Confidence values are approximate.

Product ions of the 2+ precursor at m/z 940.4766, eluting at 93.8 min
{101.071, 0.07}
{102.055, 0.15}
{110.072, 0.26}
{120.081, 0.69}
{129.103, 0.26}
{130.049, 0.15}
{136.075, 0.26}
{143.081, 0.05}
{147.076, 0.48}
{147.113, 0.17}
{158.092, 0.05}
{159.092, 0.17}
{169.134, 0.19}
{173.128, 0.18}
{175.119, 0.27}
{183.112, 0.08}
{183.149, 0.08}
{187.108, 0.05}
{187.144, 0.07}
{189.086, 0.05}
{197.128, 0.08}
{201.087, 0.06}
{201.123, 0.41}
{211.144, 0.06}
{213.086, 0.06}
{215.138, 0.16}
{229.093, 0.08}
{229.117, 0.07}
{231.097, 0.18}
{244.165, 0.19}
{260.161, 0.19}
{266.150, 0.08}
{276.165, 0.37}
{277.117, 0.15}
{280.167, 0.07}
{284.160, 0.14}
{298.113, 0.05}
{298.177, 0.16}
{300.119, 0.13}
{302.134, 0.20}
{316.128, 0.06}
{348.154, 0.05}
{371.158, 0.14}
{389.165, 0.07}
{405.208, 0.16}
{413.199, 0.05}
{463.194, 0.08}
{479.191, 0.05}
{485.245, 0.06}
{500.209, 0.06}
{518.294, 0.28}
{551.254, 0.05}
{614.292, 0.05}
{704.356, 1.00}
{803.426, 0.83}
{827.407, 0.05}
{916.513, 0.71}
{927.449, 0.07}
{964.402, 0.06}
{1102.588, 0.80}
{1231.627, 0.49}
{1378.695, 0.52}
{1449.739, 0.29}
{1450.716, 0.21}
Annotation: 175.119 y1 +R; 276.165 y2 +T; 405.208 y3 +E; 518.294 y4 +I; 704.356 y6 +GE; 803.426 y7 +V; 916.513 y8 +L; 1102.588 y9 +W; 1231.627 y10 +E; 1378.695 y11 +F; 1449.739 y12 +A; 201.123 b2 +LS; 158.092 y1-NH3; 183.112 b2-H2O; 284.160 b3-H2O; 413.199 b4-H2O; 173.128 a2; 189.086 ST internal; 201.087 EA internal; 213.086 TE-H2O internal; 231.097 TE internal; 277.117 FE internal; 302.134 TEA internal; 316.128 EW internal; 348.154 EAF internal; 389.165 STEA internal; 463.194 FEW internal; 102.055 imm E; 120.081 imm F; 159.092 imm W
Putative peptide: LSTEAFEWLVGEIETR (near certain)
Share of listed intensity explained: 67% | Observed mass: 1878.939 Da

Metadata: Organism(s): Drosophila melanogaster. enzyme=trypsin. How were the spectra acquired? On Q Exactive, using HCD.